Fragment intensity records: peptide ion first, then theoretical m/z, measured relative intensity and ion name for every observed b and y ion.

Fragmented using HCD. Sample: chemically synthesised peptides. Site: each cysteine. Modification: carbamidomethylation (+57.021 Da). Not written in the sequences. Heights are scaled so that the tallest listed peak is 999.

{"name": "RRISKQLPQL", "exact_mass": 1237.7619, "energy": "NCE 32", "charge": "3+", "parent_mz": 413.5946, "MZ": [132.102,157.108,257.166,260.160,321.214,357.213,385.243,441.785,490.312,513.326,554.341,641.421,769.479,882.563], "height": [260,20,30,30,130,100,699,999,190,40,539,30,80,20], "ion": ["y1","b2++","b4++","y2","b5++","y3","b6++","b7++","b8++","b4","b9++","b5","b6","b7"]}

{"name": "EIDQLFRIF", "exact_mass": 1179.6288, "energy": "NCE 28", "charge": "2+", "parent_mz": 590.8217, "MZ": [166.086,243.134,279.170,412.245,435.271,451.740,469.758,486.219,508.282,582.340,599.304,695.424,746.372,823.482,902.473,938.509,1015.557,1051.594], "height": [310,220,160,20,490,80,20,110,10,999,50,559,10,210,120,759,60,20], "ion": ["y1","b2","y2","y6++","y3","b7++","y7++","b4","b8++","y4","b5","y5","b6","y6","b7","y7","b8","y8"]}

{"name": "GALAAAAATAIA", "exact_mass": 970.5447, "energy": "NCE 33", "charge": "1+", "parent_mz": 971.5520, "MZ": [203.139,242.150,313.187,384.224,455.261,526.298,597.336,698.383,769.420,882.504], "height": [20,140,280,569,959,999,410,240,90,20], "ion": ["y2","b3","b4","b5","b6","b7","b8","b9","b10","b11"]}

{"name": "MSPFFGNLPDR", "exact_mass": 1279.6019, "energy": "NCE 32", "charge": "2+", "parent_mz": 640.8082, "MZ": [175.119,219.080,387.199,409.711,463.201,483.246,500.283,531.772,575.288,610.269,614.326,671.347,818.416,965.484,1062.537,1149.569], "height": [110,90,240,10,10,30,80,729,60,10,90,619,999,400,320,60], "ion": ["y1","b2","y3","y7++","b4","y8++","y4","y9++","y10++","b5","y5","y6","y7","y8","y9","y10"]}

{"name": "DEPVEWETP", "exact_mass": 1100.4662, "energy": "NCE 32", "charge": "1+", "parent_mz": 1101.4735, "MZ": [116.071,217.118,245.077,342.130,441.198,570.241,756.320,885.362,986.410], "height": [170,470,509,889,589,999,549,350,210], "ion": ["y1","y2","b2","b3","b4","b5","b6","b7","b8"]}

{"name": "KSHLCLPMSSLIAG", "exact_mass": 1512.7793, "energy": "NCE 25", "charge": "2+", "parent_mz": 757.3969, "MZ": [147.076,260.160,353.193,460.277,466.277,484.246,527.762,571.278,626.308,627.820,684.362,719.881,739.392,775.402,836.445,967.485,1054.517,1141.549,1254.633,1367.717], "height": [30,100,20,10,30,20,60,380,40,909,999,689,200,90,10,50,20,70,190,10], "ion": ["y2","y3","b3","y5","b4","b8++","b9++","b10++","b5","b11++","b12++","b13++","b6","y8","b7","b8","b9","b10","b11","b12"]}

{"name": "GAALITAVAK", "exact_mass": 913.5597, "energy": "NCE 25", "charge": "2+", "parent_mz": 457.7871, "MZ": [129.066,147.113,200.103,218.150,301.697,313.187,317.218,358.239,388.255,393.758,426.271,489.303,527.319,602.387,715.471,786.508], "height": [230,20,539,70,30,230,40,60,80,60,40,460,10,999,340,220], "ion": ["b2","y1","b3","y2","y6++","b4","y3","y7++","y4","y8++","b5","y5","b6","y6","y7","y8"]}